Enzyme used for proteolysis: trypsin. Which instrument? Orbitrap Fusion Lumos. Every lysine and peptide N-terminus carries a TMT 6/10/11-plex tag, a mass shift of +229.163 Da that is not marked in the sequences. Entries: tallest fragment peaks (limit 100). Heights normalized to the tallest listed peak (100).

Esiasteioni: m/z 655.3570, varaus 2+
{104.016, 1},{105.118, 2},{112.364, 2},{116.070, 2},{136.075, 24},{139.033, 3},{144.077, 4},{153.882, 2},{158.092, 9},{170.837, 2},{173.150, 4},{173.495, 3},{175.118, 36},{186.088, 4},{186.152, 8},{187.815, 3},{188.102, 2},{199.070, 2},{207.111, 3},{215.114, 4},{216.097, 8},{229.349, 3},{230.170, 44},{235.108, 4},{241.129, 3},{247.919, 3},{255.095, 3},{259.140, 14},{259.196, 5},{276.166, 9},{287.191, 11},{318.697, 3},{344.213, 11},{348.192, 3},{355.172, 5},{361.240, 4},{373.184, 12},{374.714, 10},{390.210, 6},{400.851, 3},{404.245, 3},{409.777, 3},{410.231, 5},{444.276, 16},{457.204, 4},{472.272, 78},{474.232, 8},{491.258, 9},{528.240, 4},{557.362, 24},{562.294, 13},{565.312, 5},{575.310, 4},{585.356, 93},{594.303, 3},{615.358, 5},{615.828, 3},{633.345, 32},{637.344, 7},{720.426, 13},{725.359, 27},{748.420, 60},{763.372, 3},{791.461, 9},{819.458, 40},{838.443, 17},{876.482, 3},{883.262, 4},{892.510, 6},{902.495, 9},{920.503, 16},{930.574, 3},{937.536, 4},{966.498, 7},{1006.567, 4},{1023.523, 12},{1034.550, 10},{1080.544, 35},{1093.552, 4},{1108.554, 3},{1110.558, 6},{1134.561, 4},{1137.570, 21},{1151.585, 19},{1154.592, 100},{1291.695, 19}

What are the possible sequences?
GGQIYATNTR (high)

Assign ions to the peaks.
b(4)	585.356
b(3)	472.272
b(5)	748.420
tag ion	230.170
b(6)	819.458
y(1)	175.118
y(6)	725.359
a(4)	557.362
Imm-Y	136.075
y(7)	838.443
a(3)	444.276
b(7)	920.503
y(2)-NH3	259.140
y(5)	562.294
a(5)	720.426
y(9)	1023.523
y(3)-NH3	373.184
b(2)	344.213
b(1)	287.191
b(8)	1034.550
y(1)-NH3	158.092
y(2)	276.166
a(6)	791.461
b(7)-H2O	902.495
y(4)	491.258
y(4)-NH3	474.232
internal TN	216.097
y(8)	966.498
y(3)	390.210
a(7)	892.510
a(1)	259.196
internal YA	235.108
internal GQ	186.088
internal IYA	348.192
internal YA-CO	207.111
internal TN-CO	188.102

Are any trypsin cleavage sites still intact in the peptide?
It has none.

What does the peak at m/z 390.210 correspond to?
The peak at m/z 390.210 is the ion y(3), which here means the last 3 residues (NTR), charge 1+.

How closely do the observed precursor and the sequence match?
The theoretical m/z is 655.3567, which gives an error of +0.4 ppm.

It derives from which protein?
SEC24 homolog D, COPII coat complex component (SEC24D, A0A8C0TVC4), residues 281 to 290.